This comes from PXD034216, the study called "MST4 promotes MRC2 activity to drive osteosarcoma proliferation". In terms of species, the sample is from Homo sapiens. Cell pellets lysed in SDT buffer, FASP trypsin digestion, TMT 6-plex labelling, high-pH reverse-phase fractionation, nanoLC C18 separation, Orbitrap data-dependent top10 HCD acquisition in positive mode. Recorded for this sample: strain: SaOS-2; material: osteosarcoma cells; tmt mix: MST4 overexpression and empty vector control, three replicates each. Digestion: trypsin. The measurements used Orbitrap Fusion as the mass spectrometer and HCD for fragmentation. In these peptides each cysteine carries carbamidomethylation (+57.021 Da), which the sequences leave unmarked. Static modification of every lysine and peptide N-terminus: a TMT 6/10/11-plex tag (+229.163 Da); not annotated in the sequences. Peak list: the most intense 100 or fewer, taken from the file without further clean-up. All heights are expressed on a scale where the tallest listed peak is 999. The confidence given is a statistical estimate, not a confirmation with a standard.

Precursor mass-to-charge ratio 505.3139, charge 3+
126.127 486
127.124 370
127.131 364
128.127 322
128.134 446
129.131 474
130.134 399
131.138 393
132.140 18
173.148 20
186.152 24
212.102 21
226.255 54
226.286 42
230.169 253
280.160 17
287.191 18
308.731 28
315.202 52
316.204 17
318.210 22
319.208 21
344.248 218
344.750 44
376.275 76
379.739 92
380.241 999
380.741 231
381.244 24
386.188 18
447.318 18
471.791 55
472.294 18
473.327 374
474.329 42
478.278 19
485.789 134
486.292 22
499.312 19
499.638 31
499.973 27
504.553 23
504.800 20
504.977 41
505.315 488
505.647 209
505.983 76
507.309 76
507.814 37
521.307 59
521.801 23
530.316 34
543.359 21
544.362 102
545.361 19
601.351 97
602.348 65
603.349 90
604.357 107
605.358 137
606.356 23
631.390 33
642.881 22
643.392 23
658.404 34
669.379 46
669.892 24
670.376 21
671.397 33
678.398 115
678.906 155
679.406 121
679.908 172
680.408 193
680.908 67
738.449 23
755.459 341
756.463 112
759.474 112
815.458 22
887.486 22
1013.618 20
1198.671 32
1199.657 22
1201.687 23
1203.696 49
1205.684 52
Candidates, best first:
  GKDPNAPK [confident, 99%]
Share of listed intensity explained: 71% | Backbone bonds with an ion: 6 of 7 | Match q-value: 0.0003 | Protein's organism: Homo sapiens | Order not fixed by the main ion series: K2-D3
Fragment assignments: 126.127 reporter, 127.124 reporter, 127.131 reporter, 128.127 reporter, 128.134 reporter, 129.131 reporter, 130.134 reporter, 131.138 reporter, 132.140 reporter isotope, 212.102 internal-PN, 230.169 intact tag, 287.191 b1, 376.275 y1, 380.241 b3(2+), 380.741 b3(2+) isotope, 381.244 b3(2+) 2nd isotope, 473.327 y2, 474.329 y2 isotope, 485.789 b5(2+), 486.292 b5(2+) isotope, 499.312 parent-18(3+), 499.638 parent-17(3+), 499.973 parent-17(3+) isotope, 505.315 parent(3+), 505.647 parent(3+) isotope, 505.983 parent(3+) 2nd isotope, 521.307 b6(2+), 544.362 y3, 545.361 y3 isotope, 658.404 y4, 755.459 y5, 756.463 y5 isotope, 759.474 b3